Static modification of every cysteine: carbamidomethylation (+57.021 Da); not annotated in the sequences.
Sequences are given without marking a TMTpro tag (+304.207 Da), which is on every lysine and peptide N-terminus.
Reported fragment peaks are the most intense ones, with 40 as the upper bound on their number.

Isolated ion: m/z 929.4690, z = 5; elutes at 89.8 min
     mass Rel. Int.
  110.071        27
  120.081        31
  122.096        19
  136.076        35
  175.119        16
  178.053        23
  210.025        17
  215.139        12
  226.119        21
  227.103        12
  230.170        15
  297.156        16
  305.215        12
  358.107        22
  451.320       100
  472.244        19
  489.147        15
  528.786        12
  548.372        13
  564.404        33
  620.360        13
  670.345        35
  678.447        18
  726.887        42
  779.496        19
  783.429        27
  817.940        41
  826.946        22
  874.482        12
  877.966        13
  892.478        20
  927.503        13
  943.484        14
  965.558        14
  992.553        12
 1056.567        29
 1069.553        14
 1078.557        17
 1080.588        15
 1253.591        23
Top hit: VTN[Deamidated]GEHLPADLLSLSSSEPQAMCYIETSNLDGETNLK
Conf.: 85%
Other candidates: something else - 15%
Chemical formula: C186[13C]14H322N46[15N]4O71S2; Theoretical neutral mass: 4642.2915 Da; Error: +3.7 ppm; Explained intensity: 70%; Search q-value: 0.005; Organism: Mus musculus; Order not shown by the fragments: V1-N3, G4-H6, P8-D10, L14-E18, P19-L30, G32-E33
Matched peaks: 451.32 is y1, 726.89 is b11^2, 817.94 is b13-H2O^2, 670.35 is b10^2, 136.08 is Imm-Y, 564.40 is y2, 1056.57 is b7, 110.07 is Imm-H, 783.43 is b12^2, 826.95 is b13^2, 226.12 is PQ internal, 472.24 is b6^2, 779.50 is y4, 678.45 is y3, 1078.56 is b18^2, 297.16 is PQA internal, 1080.59 is y7, 965.56 is y6, 943.48 is b6, 1069.55 is b18-H2O^2, 620.36 is b3, 528.79 is b7^2, 227.10 is EP internal, 305.22 is intact tag, 874.48 is b14-H2O^2

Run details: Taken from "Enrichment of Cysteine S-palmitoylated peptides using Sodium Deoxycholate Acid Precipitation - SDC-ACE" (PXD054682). Organisms in this study: Acyrthosiphon pisum and Mus musculus. Sample conditions: material: tissue membrane protein fraction (pooled TMT mix of six tissues); tmt channels: kidney, heart, brain, liver, brown adipose tissue, white adipose tissue (2 replicates each), tissue mixture; extract: SDC-ACE enriched de-palmitoylated peptides; method: TMTpro labelling, high pH RP fractionation, Orbitrap Exploris 480, HCD; fraction: high pH fraction 04. The digestion used trypsin. Tandem mass spectra were obtained by HCD.